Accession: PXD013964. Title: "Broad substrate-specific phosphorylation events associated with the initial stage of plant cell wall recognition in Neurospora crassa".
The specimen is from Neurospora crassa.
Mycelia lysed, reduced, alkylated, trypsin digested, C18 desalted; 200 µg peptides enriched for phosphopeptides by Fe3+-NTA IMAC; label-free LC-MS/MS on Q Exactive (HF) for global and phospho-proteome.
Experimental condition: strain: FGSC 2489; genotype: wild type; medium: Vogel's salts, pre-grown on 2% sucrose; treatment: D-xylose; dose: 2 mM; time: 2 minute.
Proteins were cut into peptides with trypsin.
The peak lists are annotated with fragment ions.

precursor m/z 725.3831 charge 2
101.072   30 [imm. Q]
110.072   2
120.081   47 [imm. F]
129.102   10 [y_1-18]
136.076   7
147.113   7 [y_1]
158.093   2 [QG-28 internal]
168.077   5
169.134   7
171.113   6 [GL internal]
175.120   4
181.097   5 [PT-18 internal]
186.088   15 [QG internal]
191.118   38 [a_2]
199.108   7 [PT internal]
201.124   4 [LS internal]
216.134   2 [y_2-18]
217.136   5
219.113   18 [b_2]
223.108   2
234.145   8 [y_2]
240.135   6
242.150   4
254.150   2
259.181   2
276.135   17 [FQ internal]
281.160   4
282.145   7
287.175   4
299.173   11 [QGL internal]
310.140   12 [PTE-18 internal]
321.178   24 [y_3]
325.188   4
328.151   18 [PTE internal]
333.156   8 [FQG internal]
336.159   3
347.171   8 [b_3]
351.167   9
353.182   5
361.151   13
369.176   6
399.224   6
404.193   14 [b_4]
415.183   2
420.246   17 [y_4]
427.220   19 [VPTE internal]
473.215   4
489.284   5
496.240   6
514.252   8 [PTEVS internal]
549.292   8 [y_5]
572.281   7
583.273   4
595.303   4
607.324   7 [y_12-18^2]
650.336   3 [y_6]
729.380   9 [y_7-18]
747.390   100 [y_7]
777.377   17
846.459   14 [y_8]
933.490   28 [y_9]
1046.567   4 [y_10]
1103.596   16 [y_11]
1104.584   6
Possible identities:
  AFQGLSVPTEVSSK (prob. 99%)
Calculated monoisotopic mass: 1448.7511 Da
Precursor mass error: +0.4 ppm
Share of listed intensity explained: 77%
Cleavages seen: 12 of 13
Source protein: NAD dependent epimerase/dehydratase (NCU01177, Q1K857)
Residues whose order the peaks leave open: A1-F2